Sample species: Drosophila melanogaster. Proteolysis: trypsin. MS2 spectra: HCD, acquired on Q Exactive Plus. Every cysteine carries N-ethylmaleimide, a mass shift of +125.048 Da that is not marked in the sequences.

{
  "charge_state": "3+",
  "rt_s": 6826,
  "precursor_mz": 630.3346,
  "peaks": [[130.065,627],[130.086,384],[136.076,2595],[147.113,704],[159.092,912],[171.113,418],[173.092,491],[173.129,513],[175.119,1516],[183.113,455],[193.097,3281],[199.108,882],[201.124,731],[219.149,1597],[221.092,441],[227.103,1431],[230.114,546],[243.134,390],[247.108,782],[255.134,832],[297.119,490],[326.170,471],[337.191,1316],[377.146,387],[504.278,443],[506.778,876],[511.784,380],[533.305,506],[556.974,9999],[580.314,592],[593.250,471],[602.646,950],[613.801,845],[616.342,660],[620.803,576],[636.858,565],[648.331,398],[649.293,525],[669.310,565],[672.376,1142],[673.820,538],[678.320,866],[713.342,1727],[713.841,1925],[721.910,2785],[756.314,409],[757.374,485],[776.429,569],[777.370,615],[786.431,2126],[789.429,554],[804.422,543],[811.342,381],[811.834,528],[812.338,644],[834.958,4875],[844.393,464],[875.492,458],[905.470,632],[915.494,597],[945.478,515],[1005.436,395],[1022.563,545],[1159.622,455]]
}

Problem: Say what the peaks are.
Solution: 175.119 -> y_1; 533.305 -> y_4; 648.331 -> y_5; 776.429 -> y_6; 875.492 -> y_7; 1022.563 -> y_8; 511.784 -> y_8 2+; 1159.622 -> y_9; 580.314 -> y_9 2+; 636.858 -> y_10 2+; 672.376 -> y_11 2+; 721.910 -> y_12 2+; 786.431 -> y_13 2+; 834.958 -> y_14 2+; 556.974 -> y_14 3+; 221.092 -> b_2; 193.097 -> a_2; 326.170 -> int. PEV; 136.076 -> Y immonium

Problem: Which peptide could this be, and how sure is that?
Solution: GYPEVALHFVKDEKTR (0.99)